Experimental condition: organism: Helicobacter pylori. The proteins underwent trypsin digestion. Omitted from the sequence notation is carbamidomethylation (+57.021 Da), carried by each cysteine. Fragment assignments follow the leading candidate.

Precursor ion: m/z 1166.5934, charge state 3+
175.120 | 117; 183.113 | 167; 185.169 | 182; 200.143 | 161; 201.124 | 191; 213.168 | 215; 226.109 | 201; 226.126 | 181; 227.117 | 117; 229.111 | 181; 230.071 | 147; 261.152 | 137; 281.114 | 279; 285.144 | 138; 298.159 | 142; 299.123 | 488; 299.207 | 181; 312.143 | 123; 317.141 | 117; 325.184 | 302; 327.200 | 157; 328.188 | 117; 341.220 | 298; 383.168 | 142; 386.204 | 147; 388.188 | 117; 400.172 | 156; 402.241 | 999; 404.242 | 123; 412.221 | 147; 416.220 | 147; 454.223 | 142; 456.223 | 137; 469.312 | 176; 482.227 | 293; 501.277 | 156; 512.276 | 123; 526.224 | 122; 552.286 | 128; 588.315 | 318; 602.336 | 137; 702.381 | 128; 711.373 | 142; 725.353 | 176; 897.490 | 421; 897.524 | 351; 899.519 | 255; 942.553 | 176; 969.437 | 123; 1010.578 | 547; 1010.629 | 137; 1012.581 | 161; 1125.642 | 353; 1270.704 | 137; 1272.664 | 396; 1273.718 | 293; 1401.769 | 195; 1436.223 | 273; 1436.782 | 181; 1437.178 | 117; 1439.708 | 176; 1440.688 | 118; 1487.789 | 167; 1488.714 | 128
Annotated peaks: 402.241: y4; 1125.642: y11; 897.524: y9; 588.315: y6; 341.220: b4; 185.169: a2; 175.120: y1
ID: IVAGVGMPQVSAIDNCVEVASKFDIPVIADGGIR
Conf.: toss-up, 60%